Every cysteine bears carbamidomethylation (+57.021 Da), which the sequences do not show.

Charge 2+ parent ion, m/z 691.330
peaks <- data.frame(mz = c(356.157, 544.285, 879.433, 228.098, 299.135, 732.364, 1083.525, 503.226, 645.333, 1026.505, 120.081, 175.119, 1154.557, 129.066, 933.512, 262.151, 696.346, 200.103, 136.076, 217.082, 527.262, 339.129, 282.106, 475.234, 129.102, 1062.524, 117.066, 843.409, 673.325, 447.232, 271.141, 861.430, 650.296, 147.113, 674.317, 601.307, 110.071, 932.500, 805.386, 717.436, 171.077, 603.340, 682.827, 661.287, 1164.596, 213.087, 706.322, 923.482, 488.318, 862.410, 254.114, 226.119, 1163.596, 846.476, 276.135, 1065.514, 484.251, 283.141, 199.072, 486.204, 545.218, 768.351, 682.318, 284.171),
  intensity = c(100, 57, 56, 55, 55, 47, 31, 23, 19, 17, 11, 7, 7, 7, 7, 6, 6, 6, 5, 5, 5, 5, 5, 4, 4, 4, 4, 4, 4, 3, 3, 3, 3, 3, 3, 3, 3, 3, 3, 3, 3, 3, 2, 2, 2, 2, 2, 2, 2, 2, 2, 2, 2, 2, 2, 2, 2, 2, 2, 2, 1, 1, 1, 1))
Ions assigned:
120.081,imm F
129.066,internal AG
175.119,y1
200.103,a2
228.098,b2
262.151,y2
271.141,a3
276.135,internal AGF
282.106,b3-NH3
283.141,internal PGGA
299.135,b3
339.129,b4-NH3
356.157,b4
447.232,y5
475.234,a5
486.204,b5-NH3
503.226,b5
527.262,y6-NH3
544.285,y6
645.333,y7
650.296,b6
682.318,precursor-H2O²⁺
732.364,y8
861.430,y9-H2O
862.410,y9-NH3
879.433,y9
1026.505,y10
1065.514,y11-H2O
1083.525,y11
1154.557,y12
Candidates, best first:
1. (ac)-GQAGFFSTPGGASR | firm, 99%
Mods: acetylation on the N-terminus | Theoretical neutral mass: 1380.6422 Da | From protein: Exocyst complex component 8 (EXOC8, Q8IYI6) | Location: 135-148 | Protein's organism: Homo sapiens | Measured neutral mass: 1380.645 Da

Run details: Taxon: Homo sapiens. Cleavage enzyme: trypsin. Fragmentation = HCD.